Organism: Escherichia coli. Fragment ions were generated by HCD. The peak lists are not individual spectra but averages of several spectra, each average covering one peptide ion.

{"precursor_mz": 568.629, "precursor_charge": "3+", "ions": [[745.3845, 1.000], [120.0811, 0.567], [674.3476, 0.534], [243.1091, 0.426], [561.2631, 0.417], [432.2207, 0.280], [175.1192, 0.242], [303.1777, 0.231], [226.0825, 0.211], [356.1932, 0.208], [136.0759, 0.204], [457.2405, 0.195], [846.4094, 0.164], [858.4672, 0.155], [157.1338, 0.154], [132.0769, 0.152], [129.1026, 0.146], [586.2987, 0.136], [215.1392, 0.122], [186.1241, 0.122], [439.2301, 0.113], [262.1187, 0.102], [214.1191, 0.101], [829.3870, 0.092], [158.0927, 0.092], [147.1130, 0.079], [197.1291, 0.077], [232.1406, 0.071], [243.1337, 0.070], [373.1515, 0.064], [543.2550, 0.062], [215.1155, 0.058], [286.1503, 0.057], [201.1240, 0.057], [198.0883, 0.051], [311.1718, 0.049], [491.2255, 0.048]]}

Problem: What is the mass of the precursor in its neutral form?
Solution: 1702.865 Da = 3 × (m/z − 1.00728).

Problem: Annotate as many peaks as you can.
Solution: 175.1192 y(1) +R, 232.1406 y(2) +G, 303.1777 y(3) +A, 432.2207 y(4) +E, 561.2631 y(5) +E, 674.3476 y(6) +L, 745.3845 y(7) +A, 858.4672 y(8) +I, 243.1091 b(2) +NQ, 356.1932 b(3) +L, 457.2405 b(4) +T, 846.4094 b(7) +FNQ, 158.0927 y(1)-NH3, 286.1503 y(3)-NH3, 543.2550 y(5)-H2O, 226.0825 b(2)-NH3, 439.2301 b(4)-H2O, 586.2987 b(5)-H2O, 829.3870 b(7)-NH3, 215.1155 a(2), 197.1291 LT-H2O internal, 215.1392 LT internal, 243.1337 LE internal, 262.1187 FN internal, 491.2255 TFNQ internal, 120.0811 imm(F)

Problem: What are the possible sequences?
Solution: NQLTFNQIALEEAGR (99%)

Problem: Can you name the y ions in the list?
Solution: y1, y2, y3, y4, y5, y6, y7 and y8.

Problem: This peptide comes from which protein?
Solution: DNA polymerase I (polA, P00582), residues 482 to 496.

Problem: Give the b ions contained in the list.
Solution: b2, b3, b4 and b7.

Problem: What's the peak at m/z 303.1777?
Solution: Peak at m/z 303.1777, assigned y(3): the last 3 residues (AGR), charge 1+.